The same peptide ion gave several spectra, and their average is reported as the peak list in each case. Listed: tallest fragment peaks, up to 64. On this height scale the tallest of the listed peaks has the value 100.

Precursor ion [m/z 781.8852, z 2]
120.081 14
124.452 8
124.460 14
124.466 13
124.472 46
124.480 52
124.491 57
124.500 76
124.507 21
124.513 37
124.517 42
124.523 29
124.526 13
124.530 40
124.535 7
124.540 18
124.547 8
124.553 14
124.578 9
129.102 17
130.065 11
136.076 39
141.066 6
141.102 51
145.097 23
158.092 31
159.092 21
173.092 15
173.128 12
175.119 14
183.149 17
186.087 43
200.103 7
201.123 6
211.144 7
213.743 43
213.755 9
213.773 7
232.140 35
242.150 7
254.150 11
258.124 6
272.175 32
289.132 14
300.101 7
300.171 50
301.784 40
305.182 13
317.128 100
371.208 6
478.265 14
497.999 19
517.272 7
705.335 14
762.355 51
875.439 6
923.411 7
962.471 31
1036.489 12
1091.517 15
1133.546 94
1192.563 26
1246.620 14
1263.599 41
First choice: IWATESIGGMGLDGR
Probability: 99%
PTMs: none; Elemental formula: C67H107N19O22S; Calculated monoisotopic mass: 1561.7559 Da; Bond coverage: 10 of 14; Residues whose order the peaks leave open: I1-W2, G9-M10, G11-D13
Marked peaks: y(1)-NH3 158.092 | imm(W) 159.092 | y(1) 175.119 | y(2) 232.140 | a(2) 272.175 | b(2) 300.171 | b(3) 371.208 | y(5) 517.272 | y(7) 705.335 | y(8) 762.355 | y(9) 875.439 | y(10) 962.471 | y(11) 1091.517 | y(12) 1192.563 | y(13) 1263.599

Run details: The sample was taken from Escherichia coli. The data were collected using HCD fragmentation.